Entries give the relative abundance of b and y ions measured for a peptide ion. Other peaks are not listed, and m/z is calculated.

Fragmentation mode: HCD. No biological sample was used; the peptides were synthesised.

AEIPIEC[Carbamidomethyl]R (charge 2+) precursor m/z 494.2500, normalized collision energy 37
x: 175.119 h: 80 label: y1
x: 201.087 h: 517 label: b2
x: 335.150 h: 245 label: y2
x: 337.668 h: 218 label: y5++
x: 464.192 h: 211 label: y3
x: 577.276 h: 215 label: y4
x: 674.329 h: 999 label: y5
x: 787.413 h: 82 label: y6

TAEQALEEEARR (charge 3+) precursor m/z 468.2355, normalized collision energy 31
x: 173.092 h: 273 label: b2
x: 175.119 h: 137 label: y1
x: 266.154 h: 32 label: y4++
x: 330.675 h: 59 label: y5++
x: 395.196 h: 101 label: y6++
x: 402.257 h: 28 label: y3
x: 451.738 h: 124 label: y7++
x: 487.257 h: 360 label: y8++
x: 551.286 h: 351 label: y9++
x: 615.807 h: 999 label: y10++
x: 651.326 h: 422 label: y11++
x: 660.342 h: 31 label: y5
x: 789.385 h: 38 label: y6

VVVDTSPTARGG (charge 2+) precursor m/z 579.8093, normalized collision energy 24
x: 199.144 h: 946 label: b2
x: 289.162 h: 66 label: y3
x: 298.213 h: 176 label: b3
x: 413.239 h: 74 label: b4
x: 480.741 h: 195 label: y10++
x: 514.287 h: 133 label: b5
x: 558.299 h: 592 label: y6
x: 601.319 h: 84 label: b6
x: 645.331 h: 272 label: y7
x: 746.379 h: 281 label: y8
x: 861.406 h: 574 label: y9
x: 960.474 h: 999 label: y10

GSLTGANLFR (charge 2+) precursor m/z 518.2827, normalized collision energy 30
x: 145.061 h: 52 label: b2
x: 175.119 h: 171 label: y1
x: 258.145 h: 107 label: b3
x: 322.187 h: 92 label: y2
x: 359.193 h: 173 label: b4
x: 389.714 h: 99 label: y7++
x: 416.214 h: 29 label: b5
x: 435.271 h: 46 label: y3
x: 446.256 h: 62 label: y8++
x: 549.314 h: 166 label: y4
x: 620.352 h: 138 label: y5
x: 677.373 h: 999 label: y6
x: 778.421 h: 864 label: y7
x: 891.505 h: 62 label: y8

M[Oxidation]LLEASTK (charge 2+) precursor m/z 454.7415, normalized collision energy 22
x: 147.113 h: 35 label: y1
x: 248.160 h: 24 label: y2
x: 261.127 h: 317 label: b2
x: 324.682 h: 35 label: y6++
x: 335.193 h: 76 label: y3
x: 374.211 h: 192 label: b3
x: 406.230 h: 144 label: y4
x: 503.253 h: 32 label: b4
x: 535.272 h: 429 label: y5
x: 574.291 h: 10 label: b5
x: 648.356 h: 999 label: y6
x: 761.440 h: 145 label: y7

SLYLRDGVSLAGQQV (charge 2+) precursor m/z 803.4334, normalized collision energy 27
x: 118.086 h: 45 label: y1
x: 201.123 h: 219 label: b2
x: 246.145 h: 823 label: y2
x: 364.187 h: 175 label: b3
x: 374.203 h: 113 label: y3
x: 431.225 h: 137 label: y4
x: 496.264 h: 56 label: b9++
x: 502.262 h: 242 label: y5
x: 552.806 h: 71 label: b10++
x: 565.302 h: 44 label: y11++
x: 588.325 h: 207 label: b11++
x: 615.346 h: 89 label: y6
x: 616.835 h: 66 label: b12++
x: 621.844 h: 62 label: y12++
x: 633.372 h: 259 label: b5
x: 680.865 h: 150 label: b13++
x: 702.378 h: 176 label: y7
x: 703.375 h: 92 label: y13++
x: 744.894 h: 485 label: b14++
x: 748.399 h: 221 label: b6
x: 805.420 h: 96 label: b7
x: 904.489 h: 689 label: b8
x: 991.521 h: 339 label: b9
x: 1104.605 h: 727 label: b10
x: 1129.596 h: 135 label: y11
x: 1175.642 h: 999 label: b11
x: 1232.663 h: 359 label: b12
x: 1242.680 h: 67 label: y12
x: 1360.722 h: 771 label: b13
x: 1405.743 h: 85 label: y13